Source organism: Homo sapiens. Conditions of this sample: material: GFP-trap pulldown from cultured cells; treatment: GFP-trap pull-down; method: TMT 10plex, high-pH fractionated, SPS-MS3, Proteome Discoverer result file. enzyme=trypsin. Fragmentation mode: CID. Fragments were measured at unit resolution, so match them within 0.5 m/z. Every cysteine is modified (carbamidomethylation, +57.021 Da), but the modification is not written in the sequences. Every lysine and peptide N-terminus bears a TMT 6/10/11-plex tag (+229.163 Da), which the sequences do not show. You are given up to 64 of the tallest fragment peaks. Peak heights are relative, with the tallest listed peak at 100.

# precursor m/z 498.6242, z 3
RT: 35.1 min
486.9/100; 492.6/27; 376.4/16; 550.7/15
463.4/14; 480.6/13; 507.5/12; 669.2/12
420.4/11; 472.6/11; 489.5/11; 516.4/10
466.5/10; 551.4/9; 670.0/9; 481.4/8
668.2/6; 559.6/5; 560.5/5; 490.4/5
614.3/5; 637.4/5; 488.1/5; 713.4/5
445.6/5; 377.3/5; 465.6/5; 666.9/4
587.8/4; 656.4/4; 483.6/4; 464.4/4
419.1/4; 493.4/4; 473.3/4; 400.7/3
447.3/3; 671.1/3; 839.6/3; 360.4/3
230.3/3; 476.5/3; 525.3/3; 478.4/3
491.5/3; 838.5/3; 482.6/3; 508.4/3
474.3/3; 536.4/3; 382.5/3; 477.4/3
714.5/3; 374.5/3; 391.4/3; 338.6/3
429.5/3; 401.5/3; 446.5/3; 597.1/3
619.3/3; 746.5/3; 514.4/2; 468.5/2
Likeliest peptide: TSPVVSGSSSK
Chance of being right: 99%
Other contenders: none close
Molecular formula: C58[13C]8H114N14[15N]2O22 | Monoisotopic mass: 1492.8503 Da | Precursor mass error: +0.3 ppm | Cleavages seen: 6 of 10 | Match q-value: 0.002 | Protein match: Centrosomal protein of 170 kDa (CEP170, Q5SW79) | Residues: 1078-1088 | Protein's organism: Homo sapiens | Stretches of unproven order: T1-V4, S6-G7
Interpreted peaks: y1 +K (376.4) | y2 +S (463.4) | y4 +SS (637.4) | b4 (614.3) | b5 +V (713.4) | b8 2+ +SGS (472.6) | b9 2+ +S (516.4) | b7-H2O 2+ (420.4) | b9-H2O 2+ (507.5) | y3 or b10-H2O 2+ (550.7) | precursor-H2O 3+ (492.6) | y1 M+1 (377.3) | y2 M+1 (464.4) | b5 M+1 (714.5)